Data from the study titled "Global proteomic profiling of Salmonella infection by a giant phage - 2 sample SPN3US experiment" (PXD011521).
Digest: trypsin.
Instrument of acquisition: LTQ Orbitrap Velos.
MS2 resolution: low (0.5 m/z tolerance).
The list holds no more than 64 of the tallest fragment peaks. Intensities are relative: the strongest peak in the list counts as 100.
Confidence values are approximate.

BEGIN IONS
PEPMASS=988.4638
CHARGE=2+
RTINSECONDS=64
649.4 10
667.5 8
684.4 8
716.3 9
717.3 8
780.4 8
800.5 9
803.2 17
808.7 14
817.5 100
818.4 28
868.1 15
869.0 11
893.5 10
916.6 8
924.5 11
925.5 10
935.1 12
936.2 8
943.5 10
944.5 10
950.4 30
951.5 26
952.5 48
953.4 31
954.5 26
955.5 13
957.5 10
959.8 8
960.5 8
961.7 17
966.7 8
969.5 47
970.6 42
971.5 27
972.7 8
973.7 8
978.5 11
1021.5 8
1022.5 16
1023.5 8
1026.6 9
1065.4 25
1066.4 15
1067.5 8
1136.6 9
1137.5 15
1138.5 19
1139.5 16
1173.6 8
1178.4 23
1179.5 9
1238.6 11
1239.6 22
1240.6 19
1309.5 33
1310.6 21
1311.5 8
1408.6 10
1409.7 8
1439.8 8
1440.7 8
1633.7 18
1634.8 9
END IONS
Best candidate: AGLTPQVMIDFSHANSC[Carbamidomethyl]K
Chance of being right: 0.99
Modifications: carbamidomethylation on C17
Theoretical neutral mass: 1974.9292 Da
Precursor error: -8.2 ppm
Explained intensity: 39%
Backbone bonds with an ion: 10 of 17
Observed mass: 1974.913 Da
Order not shown by the fragments: A1-G2, P5-Q6, H13-K18
Fragment ions:
- y6, 716.3
- y7, 803.2
- y8, 950.4
- y9, 1065.4
- y10, 1178.4
- y11, 1309.5
- y12, 1408.6
- y14, 1633.7
- y14²⁺, 817.5
- y15²⁺, 868.1
- y16²⁺, 924.5
- b7, 667.5
- b10, 1026.6
- b11, 1173.6
- b7-H2O, 649.4
- b8-H2O, 780.4
- b9-H2O, 893.5
- a14, 1440.7
- y9 13C, 1066.4
- y10 13C, 1179.5
- y11 13C, 1310.6
- y12 13C, 1409.7
- y14 13C, 1634.8